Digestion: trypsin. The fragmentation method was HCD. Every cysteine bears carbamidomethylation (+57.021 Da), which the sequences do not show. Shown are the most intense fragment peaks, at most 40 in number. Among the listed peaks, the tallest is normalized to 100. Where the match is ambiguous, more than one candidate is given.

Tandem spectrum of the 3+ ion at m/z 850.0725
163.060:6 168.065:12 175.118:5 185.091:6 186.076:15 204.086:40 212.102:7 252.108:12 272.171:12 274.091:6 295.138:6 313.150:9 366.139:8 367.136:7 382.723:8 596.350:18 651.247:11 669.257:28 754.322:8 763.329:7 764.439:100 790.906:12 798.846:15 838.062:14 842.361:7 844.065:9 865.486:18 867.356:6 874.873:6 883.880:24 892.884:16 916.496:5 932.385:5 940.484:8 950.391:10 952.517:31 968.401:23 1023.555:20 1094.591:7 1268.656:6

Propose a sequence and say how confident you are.
NHDSSQPTTPSQSSAASTPAPNLPR [0.99]

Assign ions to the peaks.
175.118 = y1 | 185.091 = internal PS | 212.102 = internal PN | 252.108 = b2 | 272.171 = y2 | 295.138 = internal SQP-H2O | 313.150 = internal SQP | 367.136 = b3 | 382.723 = y7^2 | 596.350 = y5 | 651.247 = b6-H2O | 669.257 = b6 | 754.322 = b15-H2O^2 | 763.329 = b15^2 | 764.439 = y7 | 790.906 = y16^2 | 798.846 = b16^2 | 842.361 = b17^2 | 844.065 = p-H2O^3 | 865.486 = y8 | 867.356 = b8 | 883.880 = b18-H2O^2 | 892.884 = b18^2 | 940.484 = y19^2 | 950.391 = b9-H2O | 952.517 = y9 | 968.401 = b9 | 1023.555 = y10 | 1094.591 = y11 | 1268.656 = y13

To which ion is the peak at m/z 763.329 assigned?
That's b15^2 at m/z 763.329, in other words the first 15 residues (NHDSSQPTTPSQSSA), charge 2+.

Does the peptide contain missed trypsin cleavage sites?
No missed cleavages.

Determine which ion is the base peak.
Peak at m/z 764.439, assigned y7: the last 7 residues (PAPNLPR), charge 1+.

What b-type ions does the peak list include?
b2, b3, b6, b8, b9, b15, b16, b17 and b18.